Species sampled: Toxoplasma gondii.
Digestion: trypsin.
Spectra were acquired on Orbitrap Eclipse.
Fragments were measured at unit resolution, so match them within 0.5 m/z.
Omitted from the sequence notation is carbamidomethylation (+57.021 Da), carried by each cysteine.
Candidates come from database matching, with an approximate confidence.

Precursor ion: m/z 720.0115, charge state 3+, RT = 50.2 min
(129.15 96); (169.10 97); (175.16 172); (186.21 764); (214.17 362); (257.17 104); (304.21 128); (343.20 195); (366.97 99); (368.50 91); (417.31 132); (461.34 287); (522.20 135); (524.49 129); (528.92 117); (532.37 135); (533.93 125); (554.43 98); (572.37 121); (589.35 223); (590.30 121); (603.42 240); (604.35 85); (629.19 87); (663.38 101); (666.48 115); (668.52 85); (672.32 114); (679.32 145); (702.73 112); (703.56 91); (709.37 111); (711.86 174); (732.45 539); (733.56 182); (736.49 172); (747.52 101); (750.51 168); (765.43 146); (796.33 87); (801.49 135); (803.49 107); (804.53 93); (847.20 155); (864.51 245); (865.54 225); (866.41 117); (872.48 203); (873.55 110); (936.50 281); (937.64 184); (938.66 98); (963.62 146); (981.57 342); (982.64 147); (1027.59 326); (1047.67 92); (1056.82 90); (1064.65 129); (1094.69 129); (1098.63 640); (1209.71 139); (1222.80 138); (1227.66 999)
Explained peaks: 175.16 y(1) +R, 461.34 y(4) +SAQ, 589.35 y(5) +Q, 736.49 y(6) +M[Oxidation], 936.50 y(8) +AE, 1064.65 y(9) +Q, 186.21 b(2) +GQ, 666.48 b(6), 765.43 b(7) +V, 981.57 b(9) +SE, 1094.69 b(10) +L, 1222.80 b(11) +Q, 711.86 b(13)^2 +AE, 572.37 y(5)-NH3, 169.10 b(2)-NH3, 937.64 y(8) M+1, 982.64 b(9) M+1
Candidate: GQLEHTVSELQAEM[Oxidation]QSAQR
Confidence: confident, 99%
Chemical formula: C87H144N28O34S
Theoretical neutral mass: 2157.0120 Da
Mass error: +0.3 ppm
Bond coverage: 10 of 18
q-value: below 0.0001
Source protein: Uncharacterized protein (TGME49_274160, S8F5F5)
Species: Toxoplasma gondii